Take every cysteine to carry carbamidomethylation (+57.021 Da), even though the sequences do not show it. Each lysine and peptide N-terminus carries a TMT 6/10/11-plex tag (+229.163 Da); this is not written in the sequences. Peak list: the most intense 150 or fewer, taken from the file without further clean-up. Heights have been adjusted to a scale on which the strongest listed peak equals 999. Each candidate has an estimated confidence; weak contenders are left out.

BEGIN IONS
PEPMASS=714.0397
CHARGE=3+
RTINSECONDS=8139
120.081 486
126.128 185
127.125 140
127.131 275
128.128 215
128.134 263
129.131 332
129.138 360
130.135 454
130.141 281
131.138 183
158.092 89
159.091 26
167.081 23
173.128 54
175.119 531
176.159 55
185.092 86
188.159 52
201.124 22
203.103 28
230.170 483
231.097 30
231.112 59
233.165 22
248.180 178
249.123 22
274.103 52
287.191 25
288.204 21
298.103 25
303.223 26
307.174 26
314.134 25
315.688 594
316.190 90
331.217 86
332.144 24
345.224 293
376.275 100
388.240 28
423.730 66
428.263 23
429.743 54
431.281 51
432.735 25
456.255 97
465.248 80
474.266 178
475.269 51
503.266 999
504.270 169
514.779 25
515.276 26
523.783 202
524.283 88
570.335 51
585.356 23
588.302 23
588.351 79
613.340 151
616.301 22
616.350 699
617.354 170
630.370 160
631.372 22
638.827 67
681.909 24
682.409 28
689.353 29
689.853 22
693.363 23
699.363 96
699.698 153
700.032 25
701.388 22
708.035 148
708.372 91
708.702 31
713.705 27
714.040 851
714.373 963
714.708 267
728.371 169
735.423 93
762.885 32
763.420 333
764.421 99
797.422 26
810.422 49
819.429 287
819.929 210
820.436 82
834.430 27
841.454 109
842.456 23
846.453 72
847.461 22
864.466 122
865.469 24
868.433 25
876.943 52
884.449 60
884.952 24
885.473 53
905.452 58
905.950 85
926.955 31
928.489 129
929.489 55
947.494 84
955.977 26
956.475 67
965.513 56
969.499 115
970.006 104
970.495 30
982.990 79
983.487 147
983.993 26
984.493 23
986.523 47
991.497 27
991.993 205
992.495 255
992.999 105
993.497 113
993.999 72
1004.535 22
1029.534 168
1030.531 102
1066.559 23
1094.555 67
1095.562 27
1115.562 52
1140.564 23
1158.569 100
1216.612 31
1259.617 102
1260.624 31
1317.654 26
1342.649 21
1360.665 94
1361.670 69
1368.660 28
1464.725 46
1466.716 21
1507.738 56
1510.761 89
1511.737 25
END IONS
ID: TGDIFTTETSIDREGLR - 99%
Molecular formula: C88[13C]4H151N24[15N]O33 | Calculated mass: 2139.1011 Da | Intensity explained: 81% | Protein's organism: Homo sapiens
Identified fragments:
175.119: y1
288.204: y2
345.224: y3
474.266: y4
630.370: y5
315.688: y5++
429.743: y7++
523.783: y9++
588.302: y10++
638.827: y11++
689.353: y12++
762.885: y13++
819.429: y14++
876.943: y15++
905.452: y16++
331.217: b1
388.240: b2
503.266: b3
616.350: b4
763.420: b5
864.466: b6
965.513: b7
1094.555: b8
926.955: b15++
158.092: y1-NH3
456.255: y4-H2O
613.340: y5-NH3
307.174: y5-NH3++
728.371: y6-NH3
841.454: y7-NH3
928.489: y8-NH3
1029.534: y9-NH3
514.779: y9-H2O++
1158.569: y10-NH3
1259.617: y11-NH3
1360.665: y12-NH3
1507.738: y13-NH3
810.422: y14-H2O++
868.433: y15-NH3++
846.453: b6-H2O
303.223: a1
588.351: a4
735.423: a5
1066.559: a8
708.035: precursor-H2O+++
714.040: precursor+++
173.128: int(SI-CO)
185.092: int(TT-H2O)
201.124: int(SI)
203.103: int(TT)
231.097: int(TE)
231.112: int(FT-H2O)
249.123: int(FT)
314.134: int(TTE-H2O)
332.144: int(TTE)
120.081: F immonium
230.170: whole tag
126.128: reporter
127.125: reporter
127.131: reporter
128.128: reporter
128.134: reporter
129.131: reporter
129.138: reporter
130.135: reporter
130.141: reporter
131.138: reporter
316.190: y5++ isotope
475.269: y4 isotope
504.270: b3 isotope
515.276: y9-H2O++ isotope
524.283: y9++ isotope
617.354: b4 isotope
631.372: y5 isotope
689.853: y12++ isotope
708.372: precursor-H2O+++ isotope
708.702: precursor-H2O+++ 2nd isotope
714.373: precursor+++ isotope
714.708: precursor+++ 2nd isotope
764.421: b5 isotope
819.929: y14++ isotope
820.436: y14++ 2nd isotope
842.456: y7-NH3 isotope
847.461: b6-H2O isotope
865.469: b6 isotope
905.950: y16++ isotope
929.489: y8-NH3 isotope
1030.531: y9-NH3 isotope
1095.562: b8 isotope
1260.624: y11-NH3 isotope
1361.670: y12-NH3 isotope

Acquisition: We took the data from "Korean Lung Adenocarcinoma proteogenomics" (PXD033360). The sample originates from Homo sapiens. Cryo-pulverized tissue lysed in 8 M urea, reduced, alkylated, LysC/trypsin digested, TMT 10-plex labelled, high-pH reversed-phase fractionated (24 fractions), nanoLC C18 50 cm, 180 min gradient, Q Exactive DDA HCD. Protease: trypsin. The instrument was Q Exactive, and the fragmentation method was HCD.